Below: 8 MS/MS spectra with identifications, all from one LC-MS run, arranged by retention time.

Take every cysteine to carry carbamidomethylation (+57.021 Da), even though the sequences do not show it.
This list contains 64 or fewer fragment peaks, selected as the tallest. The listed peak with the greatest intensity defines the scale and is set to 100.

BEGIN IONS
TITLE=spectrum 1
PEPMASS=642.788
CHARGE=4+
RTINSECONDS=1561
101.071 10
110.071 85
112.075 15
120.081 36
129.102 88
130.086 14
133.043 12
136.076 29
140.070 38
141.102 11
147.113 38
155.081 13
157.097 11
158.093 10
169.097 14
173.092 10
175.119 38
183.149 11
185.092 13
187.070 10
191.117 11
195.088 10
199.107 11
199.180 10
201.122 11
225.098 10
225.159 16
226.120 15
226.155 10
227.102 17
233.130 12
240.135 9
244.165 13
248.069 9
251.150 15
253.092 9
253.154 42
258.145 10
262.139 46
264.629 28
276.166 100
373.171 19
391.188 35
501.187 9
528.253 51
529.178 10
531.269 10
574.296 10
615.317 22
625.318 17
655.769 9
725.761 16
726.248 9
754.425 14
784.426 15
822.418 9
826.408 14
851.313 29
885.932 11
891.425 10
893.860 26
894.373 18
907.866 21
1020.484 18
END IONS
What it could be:
- SCSGHCVEGCRCPPGLLLHDTR (confidence 0.90)
Assigned peaks:
110.071	imm. H
133.043	imm. C(cam)
158.093	y1-NH3
175.119	y1
248.069	b2
264.629	y4 2+
276.166	y2
391.188	y3
501.187	a5
528.253	y4
529.178	b5
725.761	b12 2+
754.425	y6
826.408	y14 2+
851.313	b15 2+
907.866	b16 2+
1020.484	y17 2+

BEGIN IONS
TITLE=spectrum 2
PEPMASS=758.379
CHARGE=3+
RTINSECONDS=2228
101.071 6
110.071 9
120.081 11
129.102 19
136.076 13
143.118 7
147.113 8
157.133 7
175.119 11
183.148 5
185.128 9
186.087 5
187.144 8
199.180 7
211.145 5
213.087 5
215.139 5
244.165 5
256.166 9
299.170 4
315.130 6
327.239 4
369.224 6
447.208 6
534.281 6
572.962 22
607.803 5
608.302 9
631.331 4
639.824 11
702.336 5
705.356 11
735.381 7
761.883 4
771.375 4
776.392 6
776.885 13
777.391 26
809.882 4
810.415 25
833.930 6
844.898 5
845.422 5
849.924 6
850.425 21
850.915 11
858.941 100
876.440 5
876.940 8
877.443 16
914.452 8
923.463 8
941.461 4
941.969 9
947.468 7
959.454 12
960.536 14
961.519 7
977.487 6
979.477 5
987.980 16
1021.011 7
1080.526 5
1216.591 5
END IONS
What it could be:
- LGQEEPPLMGNGWAGGGPRPPR (confidence 0.90)
Assigned peaks:
101.071	imm. Q
143.118	a2
175.119	y1
186.087	int AGG
299.170	b3
315.130	int GQE
369.224	y3
639.824	y13 2+
761.883	y15 2+
810.415	y16 2+
850.425	y17-NH3 2+
858.941	y17 2+
914.452	y18-H2O 2+
923.463	y18 2+
977.487	b9-H2O
979.477	y19-NH3 2+
987.980	y19 2+
1080.526	y21 2+

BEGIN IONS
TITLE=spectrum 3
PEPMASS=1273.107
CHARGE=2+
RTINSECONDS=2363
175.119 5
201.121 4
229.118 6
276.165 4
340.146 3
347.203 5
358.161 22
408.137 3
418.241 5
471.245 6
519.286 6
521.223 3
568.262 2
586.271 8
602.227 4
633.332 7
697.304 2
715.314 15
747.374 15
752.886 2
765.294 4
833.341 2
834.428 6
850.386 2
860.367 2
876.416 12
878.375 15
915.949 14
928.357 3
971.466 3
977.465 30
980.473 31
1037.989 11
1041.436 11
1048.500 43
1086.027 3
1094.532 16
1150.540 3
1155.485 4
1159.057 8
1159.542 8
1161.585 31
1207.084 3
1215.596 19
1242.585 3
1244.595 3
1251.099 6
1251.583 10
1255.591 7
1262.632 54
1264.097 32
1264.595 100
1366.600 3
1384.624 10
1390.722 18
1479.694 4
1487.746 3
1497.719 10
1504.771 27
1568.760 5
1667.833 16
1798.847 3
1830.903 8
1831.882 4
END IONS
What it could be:
- DLELDEYYNKTLATENNTAATR (confidence 0.99)
Assigned peaks:
175.119	y1
201.121	a2
229.118	b2
276.165	y2
340.146	b3-H2O
347.203	y3
358.161	b3
408.137	int DEY
418.241	y4
471.245	b4
519.286	y5
521.223	int LDEY
568.262	b5-H2O
586.271	b5
633.332	y6
697.304	b6-H2O
715.314	b6
747.374	y7
752.886	y14 2+
834.428	y15 2+
850.386	a7
860.367	b7-H2O
876.416	y8
878.375	b7
915.949	y16 2+
971.466	y17-H2O 2+
977.465	y9
980.473	y17 2+
1037.989	y18 2+
1041.436	b8
1048.500	y10
1086.027	y19-NH3 2+
1094.532	y19 2+
1150.540	y20-NH3 2+
1155.485	b9
1159.057	y20 2+
1161.585	y11
1207.084	y21-NH3 2+
1215.596	y21 2+
1262.632	y12
1264.097	p-H2O 2+
1264.595	p-NH3 2+
1366.600	b11-H2O
1384.624	b11
1390.722	y13
1479.694	b12-H2O
1487.746	y14-NH3
1497.719	b12
1504.771	y14
1568.760	b13
1667.833	y15
1798.847	b15
1830.903	y16

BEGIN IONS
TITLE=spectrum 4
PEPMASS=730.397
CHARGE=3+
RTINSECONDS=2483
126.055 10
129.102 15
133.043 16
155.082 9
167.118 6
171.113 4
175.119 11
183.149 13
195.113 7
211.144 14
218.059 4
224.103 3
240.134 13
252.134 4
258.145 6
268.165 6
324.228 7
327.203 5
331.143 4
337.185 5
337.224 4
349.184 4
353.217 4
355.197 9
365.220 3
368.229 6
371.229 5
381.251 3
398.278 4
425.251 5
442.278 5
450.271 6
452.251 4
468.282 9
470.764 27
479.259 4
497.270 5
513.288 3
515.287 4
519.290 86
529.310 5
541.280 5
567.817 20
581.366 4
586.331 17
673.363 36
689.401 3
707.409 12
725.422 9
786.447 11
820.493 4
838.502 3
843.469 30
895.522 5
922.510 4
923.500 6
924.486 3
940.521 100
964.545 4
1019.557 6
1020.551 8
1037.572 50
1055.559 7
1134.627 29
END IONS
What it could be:
- EKLGSPLLGCPPPGLSGSGPIR (confidence 0.99)
Assigned peaks:
133.043	imm. C(cam)
155.082	int PG
167.118	int PP-CO
171.113	int LG
175.119	y1
183.149	int PL-CO
195.113	int PP
211.144	int PL
218.059	int GC
240.134	b2-H2O
252.134	int PPG
258.145	b2
268.165	int PGL
324.228	int PLL
331.143	int LGC
337.185	y7 2+
353.217	b3-H2O
355.197	int LGSP
365.220	int PPGL
368.229	y3-NH3
371.229	b3
381.251	int PLLG
425.251	y4-NH3
442.278	y4
452.251	int PPGLS
470.764	y10 2+
497.270	b5-H2O
515.287	b5
519.290	y11 2+
529.310	y5
541.280	int PLLGC
567.817	y12 2+
586.331	y6
673.363	y7
707.409	b7-H2O
725.422	b7
786.447	y8
820.493	b8-H2O
838.502	b8
843.469	y9
895.522	b9
922.510	y10-H2O
923.500	y10-NH3
940.521	y10
1019.557	y11-H2O
1020.551	y11-NH3
1037.572	y11
1055.559	b10
1134.627	y12

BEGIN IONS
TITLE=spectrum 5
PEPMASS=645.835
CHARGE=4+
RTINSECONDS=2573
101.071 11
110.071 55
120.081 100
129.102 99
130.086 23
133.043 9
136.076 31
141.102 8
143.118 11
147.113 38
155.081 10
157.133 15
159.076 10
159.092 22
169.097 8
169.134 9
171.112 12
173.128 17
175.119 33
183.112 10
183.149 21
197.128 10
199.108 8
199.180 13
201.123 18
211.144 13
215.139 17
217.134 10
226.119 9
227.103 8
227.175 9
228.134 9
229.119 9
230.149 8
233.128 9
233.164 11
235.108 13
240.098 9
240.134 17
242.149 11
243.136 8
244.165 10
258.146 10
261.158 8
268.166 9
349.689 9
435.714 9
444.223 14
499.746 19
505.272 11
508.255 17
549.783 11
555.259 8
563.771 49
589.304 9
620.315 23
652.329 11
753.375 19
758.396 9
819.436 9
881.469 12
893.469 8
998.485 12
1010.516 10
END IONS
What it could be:
- HSRPTFSGQQIFALEKTFEQTK (confidence 0.90)
Assigned peaks:
101.071	imm. Q
110.071	imm. H
120.081	imm. F
129.102	y1-H2O
130.086	y1-NH3
147.113	y1
230.149	y2-H2O
435.714	b8 2+
499.746	b9 2+
505.272	y4
555.259	b10-NH3 2+
563.771	b10 2+
589.304	y10-NH3 2+
620.315	b11 2+
652.329	y5
753.375	y6
881.469	y7
998.485	b9
1010.516	y8

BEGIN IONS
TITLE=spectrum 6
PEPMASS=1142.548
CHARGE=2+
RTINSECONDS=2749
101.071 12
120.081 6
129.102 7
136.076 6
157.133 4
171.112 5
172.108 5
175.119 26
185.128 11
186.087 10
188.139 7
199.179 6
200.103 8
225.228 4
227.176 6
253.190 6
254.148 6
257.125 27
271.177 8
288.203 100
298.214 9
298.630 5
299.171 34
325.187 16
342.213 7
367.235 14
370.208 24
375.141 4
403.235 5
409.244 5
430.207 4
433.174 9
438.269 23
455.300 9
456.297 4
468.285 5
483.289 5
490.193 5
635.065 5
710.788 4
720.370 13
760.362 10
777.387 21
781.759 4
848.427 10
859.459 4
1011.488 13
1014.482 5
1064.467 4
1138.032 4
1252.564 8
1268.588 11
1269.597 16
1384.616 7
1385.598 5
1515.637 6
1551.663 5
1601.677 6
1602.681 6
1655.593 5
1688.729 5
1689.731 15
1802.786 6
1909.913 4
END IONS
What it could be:
- LGQALLSSMDQEYAGPGYDIR (confidence 0.99)
Assigned peaks:
101.071	imm. Q
136.076	imm. Y
157.133	int AL-CO
171.112	b2
172.108	int QA-CO
175.119	y1
185.128	int AL
186.087	int GQ
199.179	int LL-CO
200.103	int QA
227.176	int LL
257.125	int GQA
271.177	a3
288.203	y2
298.214	int ALL
299.171	b3
342.213	a4
370.208	b4
403.235	y3
433.174	int PGYD
455.300	a5
483.289	b5
720.370	y6
760.362	y7-NH3
777.387	y7
848.427	y8
1011.488	y9
1268.588	y11
1269.597	y11 isotope
1601.677	y14
1602.681	y14 isotope
1688.729	y15

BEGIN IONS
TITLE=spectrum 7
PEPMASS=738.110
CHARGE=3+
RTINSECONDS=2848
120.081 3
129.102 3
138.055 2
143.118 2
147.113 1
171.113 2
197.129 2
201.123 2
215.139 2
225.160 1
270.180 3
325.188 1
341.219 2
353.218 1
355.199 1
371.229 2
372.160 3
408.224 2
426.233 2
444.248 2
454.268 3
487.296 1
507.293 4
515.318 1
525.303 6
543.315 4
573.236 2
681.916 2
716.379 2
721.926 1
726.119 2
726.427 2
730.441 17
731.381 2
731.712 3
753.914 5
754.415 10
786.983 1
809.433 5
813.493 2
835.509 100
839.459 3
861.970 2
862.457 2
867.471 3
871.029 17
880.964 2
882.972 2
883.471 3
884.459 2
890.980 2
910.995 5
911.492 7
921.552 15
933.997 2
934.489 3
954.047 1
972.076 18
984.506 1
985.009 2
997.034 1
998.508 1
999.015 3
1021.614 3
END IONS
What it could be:
- GLVTTAPLPPPRALTLAAVTPR (confidence 0.90)
Assigned peaks:
143.118	a2
171.113	b2
197.129	int LT-H2O
201.123	int VT
215.139	int LT
270.180	b3
353.218	b4-H2O
371.229	b4
454.268	b5-H2O
515.318	a6
525.303	b6-H2O
543.315	b6
681.916	y13 2+
721.926	y14-NH3 2+
730.441	y14 2+
786.983	y15 2+
835.509	b17 2+
871.029	b18 2+
921.552	y18 2+
972.076	y19 2+
1021.614	y20 2+

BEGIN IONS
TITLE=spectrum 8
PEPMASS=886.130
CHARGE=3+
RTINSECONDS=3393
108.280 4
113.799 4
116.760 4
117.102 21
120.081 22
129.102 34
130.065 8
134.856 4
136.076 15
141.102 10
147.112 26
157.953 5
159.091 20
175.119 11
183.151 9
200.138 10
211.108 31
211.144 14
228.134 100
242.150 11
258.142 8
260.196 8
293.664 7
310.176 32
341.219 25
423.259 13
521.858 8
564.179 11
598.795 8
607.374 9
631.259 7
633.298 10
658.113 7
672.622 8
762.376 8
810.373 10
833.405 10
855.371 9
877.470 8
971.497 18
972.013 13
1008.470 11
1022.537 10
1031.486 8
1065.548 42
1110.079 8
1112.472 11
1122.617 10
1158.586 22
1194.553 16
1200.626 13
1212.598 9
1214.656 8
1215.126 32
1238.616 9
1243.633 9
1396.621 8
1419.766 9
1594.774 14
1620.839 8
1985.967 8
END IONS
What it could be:
- VQLWSTYQVRSADWSLEALLYK (confidence 0.90)
Assigned peaks:
129.102	y1-H2O
136.076	imm. Y
147.112	y1
159.091	imm. W
200.138	a2
211.108	b2-NH3
228.134	b2
242.150	int QL
310.176	y2
341.219	b3
423.259	y3
607.374	y5
971.497	y16 2+
1065.548	y18 2+
1122.617	y9
1158.586	y19 2+
1215.126	y20 2+

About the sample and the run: Sample details: run type: standard. The method of fragmentation was HCD. The sample consists of synthetic peptides.